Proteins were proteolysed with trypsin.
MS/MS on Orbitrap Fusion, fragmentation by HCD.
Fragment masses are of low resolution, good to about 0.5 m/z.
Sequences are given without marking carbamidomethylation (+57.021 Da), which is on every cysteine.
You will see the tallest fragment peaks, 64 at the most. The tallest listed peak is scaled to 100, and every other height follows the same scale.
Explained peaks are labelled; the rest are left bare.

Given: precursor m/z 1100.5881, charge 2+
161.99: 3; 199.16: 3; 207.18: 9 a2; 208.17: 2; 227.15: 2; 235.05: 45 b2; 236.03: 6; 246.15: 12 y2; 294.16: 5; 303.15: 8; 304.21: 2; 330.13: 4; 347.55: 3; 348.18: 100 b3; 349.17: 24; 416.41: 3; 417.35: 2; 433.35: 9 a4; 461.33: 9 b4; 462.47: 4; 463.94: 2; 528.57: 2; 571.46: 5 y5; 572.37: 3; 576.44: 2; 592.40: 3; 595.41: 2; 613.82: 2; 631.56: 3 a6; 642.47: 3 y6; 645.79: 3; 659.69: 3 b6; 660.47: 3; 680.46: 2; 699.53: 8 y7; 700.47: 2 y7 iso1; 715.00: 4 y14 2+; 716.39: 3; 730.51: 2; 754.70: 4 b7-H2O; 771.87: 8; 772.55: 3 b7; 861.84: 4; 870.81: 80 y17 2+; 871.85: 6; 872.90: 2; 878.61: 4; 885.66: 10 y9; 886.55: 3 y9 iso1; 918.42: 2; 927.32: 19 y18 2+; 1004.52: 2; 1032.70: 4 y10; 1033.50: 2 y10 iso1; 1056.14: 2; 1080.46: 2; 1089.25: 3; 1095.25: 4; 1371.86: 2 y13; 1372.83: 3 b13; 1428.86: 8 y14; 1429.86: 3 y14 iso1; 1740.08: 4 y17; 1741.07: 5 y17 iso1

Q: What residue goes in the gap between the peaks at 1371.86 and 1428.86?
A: For a gap of 57.00, the match is glycine (G), with residue mass 57.02.

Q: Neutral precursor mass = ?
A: Using (m/z − 1.00728) × 2, the mass is 2199.162 Da.

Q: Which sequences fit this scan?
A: SFLIPTLGPELFGEGAPLDAR - firm, 99%

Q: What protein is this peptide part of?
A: Putative hydrolase (TK0001_1400, A0A1P8QPI9), residues 97 to 117 (not unique: other genes encoding it, 1).

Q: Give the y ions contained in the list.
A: y2, y5, y6, y7, y9, y10, y13, y14, y17 and y18.

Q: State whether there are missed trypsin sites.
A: No missed sites.

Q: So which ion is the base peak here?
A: The ion b3 gives the peak at m/z 348.18; it corresponds to the first 3 residues (SFL), charge 1+.